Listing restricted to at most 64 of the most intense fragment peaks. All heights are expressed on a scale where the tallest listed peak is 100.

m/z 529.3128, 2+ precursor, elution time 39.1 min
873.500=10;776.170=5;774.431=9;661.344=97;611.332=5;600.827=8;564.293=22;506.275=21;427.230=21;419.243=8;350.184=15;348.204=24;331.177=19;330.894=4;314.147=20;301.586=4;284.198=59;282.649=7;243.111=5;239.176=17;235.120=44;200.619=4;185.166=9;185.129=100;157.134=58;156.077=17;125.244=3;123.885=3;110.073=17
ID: ALVLPHIASH [near certain]
Modified residues: none
Chemical formula: C49H80N14O12
Monoisotopic mass: 1056.6080 Da
Source protein: Retrotransposon-derived protein PEG10 (PEG10, Q86TG7)
Marked peaks:
110.073  imm. H
156.077  y1
157.134  a2
185.129  b2
235.120  int. PH
243.111  y2
282.649  y5++
284.198  b3
314.147  y3
331.177  y6++
348.204  int. LPH
419.243  int. PHIA
427.230  y4
506.275  int. PHIAS
564.293  y5
661.344  y6
774.431  y7
873.500  y8

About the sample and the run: Species sampled: Homo sapiens. The technique used to fragment the peptides was HCD.